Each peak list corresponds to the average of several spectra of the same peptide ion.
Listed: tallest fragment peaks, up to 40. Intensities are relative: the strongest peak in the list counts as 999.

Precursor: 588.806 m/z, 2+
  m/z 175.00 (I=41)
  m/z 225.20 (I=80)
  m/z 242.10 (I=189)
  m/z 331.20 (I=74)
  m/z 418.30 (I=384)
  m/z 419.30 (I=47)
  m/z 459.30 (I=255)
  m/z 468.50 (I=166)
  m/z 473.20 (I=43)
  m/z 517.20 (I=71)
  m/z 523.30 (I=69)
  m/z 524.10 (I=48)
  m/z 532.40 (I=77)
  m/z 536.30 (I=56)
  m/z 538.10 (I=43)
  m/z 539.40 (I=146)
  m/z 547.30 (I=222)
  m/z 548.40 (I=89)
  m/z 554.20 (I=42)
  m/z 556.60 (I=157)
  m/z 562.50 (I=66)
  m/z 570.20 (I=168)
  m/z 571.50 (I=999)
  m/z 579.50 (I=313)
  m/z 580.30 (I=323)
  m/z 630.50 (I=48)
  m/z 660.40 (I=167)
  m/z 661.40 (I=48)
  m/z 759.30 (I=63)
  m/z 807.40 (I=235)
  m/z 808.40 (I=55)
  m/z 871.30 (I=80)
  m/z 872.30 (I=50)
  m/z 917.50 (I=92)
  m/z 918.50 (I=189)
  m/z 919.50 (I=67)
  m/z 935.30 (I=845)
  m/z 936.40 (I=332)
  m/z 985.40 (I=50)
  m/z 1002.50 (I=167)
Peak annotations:
- 175.00: y1 +R
- 331.20: y3 +GV
- 418.30: y4 +S
- 547.30: y5 +E
- 660.40: y6 +L
- 807.40: y7 +M[+15.9949]
- 935.30: y8 +Q
- 468.50: y8(2+)
- 532.40: y9(2+) +Q
- 242.10: b2 +LQ
- 517.20: b4 +QM[+15.9949]
- 630.50: b5 +L
- 759.30: b6 +E
- 1002.50: b9 +SGV
- 917.50: y8-18
- 918.50: y8-17
- 459.30: y8-18(2+)
- 523.30: y9-18(2+)
- 225.20: b2-17
- 985.40: b9-17
- 579.50: precursor-18(2+)
- 419.30: y4 iso1
- 548.40: y5 iso1
- 661.40: y6 iso1
- 808.40: y7 iso1
- 919.50: y8-17 iso1
- 936.40: y8 iso1
Ranking: {"LQQM[+15.9949]LESGVR": "very strong"}
Modifications: oxidation on M4
Matched intensity: 67%
Protein: Eukaryotic translation initiation factor 5B (SPAC56F8.03, Q10251)

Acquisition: The sample material stems from Schizosaccharomyces pombe. For these spectra the fragmentation method was CID. Fragment tolerance: 0.5 m/z.